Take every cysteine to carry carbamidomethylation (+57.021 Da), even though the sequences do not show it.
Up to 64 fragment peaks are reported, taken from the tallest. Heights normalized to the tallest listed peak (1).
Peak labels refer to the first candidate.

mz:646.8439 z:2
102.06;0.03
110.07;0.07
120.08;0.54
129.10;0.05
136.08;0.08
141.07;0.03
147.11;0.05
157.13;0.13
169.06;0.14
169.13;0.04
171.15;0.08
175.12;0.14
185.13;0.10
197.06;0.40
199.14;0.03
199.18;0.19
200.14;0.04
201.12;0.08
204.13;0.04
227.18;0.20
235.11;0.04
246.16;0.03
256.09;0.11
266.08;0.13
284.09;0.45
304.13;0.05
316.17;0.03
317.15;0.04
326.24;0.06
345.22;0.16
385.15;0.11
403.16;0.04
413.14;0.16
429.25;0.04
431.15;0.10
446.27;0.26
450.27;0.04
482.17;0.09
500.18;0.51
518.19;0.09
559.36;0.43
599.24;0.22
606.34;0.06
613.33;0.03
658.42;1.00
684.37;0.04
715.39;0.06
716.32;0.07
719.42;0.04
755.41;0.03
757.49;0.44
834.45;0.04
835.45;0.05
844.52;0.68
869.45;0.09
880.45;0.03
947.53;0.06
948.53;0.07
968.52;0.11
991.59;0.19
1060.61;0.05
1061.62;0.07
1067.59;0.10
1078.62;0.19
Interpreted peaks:
- 120.08: immonium F
- 171.15: int(VV-CO)
- 175.12: y1
- 197.06: b2-H2O
- 199.14: int(VV)
- 235.11: int(SF)
- 284.09: b3-H2O
- 345.22: y3
- 429.25: y4-NH3
- 431.15: b4-H2O
- 446.27: y4
- 518.19: b5-H2O
- 559.36: y5
- 658.42: y6
- 716.32: b7-H2O
- 757.49: y7
- 844.52: y8
- 991.59: y9
- 1060.61: y10-H2O
- 1078.62: y10
Putative IDs:
- (ac)-DGSFSVVITGLR	very high
Monoisotopic mass: 1291.6772 Da; Protein's organism: Homo sapiens; Measured neutral mass: 1291.673 Da; Order not shown by the fragments: D1-G2, G10-L11
Further peaks fit a co-eluting peptide: ILVVNAAYFVGK, charge 2, m/z 647.38; its peaks: y1 147.11, y2 204.13, b2 227.18, b3 326.24, y4 450.27, y5 613.33, y6 684.37, y7 755.41, y8 869.45, y9 968.52, y10 1067.59

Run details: Sample: Homo sapiens. Recorded for this sample: material: saliva; clinical group: healthy; fraction: 8. The proteins had been digested by trypsin. Precursors were fragmented using HCD.